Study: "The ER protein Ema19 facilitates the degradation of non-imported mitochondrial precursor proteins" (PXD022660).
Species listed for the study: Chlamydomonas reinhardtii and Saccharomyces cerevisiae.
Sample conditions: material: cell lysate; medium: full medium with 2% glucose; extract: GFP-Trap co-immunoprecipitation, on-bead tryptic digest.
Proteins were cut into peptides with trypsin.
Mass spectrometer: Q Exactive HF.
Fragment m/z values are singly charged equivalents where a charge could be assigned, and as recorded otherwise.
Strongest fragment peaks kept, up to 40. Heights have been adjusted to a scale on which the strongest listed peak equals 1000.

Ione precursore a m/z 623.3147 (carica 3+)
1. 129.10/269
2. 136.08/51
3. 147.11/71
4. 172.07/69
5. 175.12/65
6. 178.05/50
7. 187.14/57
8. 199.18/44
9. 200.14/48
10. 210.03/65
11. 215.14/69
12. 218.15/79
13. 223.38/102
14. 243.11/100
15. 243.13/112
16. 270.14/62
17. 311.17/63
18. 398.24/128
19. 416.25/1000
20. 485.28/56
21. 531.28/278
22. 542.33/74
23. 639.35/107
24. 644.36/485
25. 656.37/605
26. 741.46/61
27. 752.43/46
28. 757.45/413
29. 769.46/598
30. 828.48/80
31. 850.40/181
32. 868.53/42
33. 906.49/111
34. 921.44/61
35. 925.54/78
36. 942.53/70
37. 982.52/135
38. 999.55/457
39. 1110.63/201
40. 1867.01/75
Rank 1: KEWFDIKAPSTFENR
P(correct): 0.60
Fragment annotation: 850.40 -> y7, 175.12 -> y1, 921.44 -> y8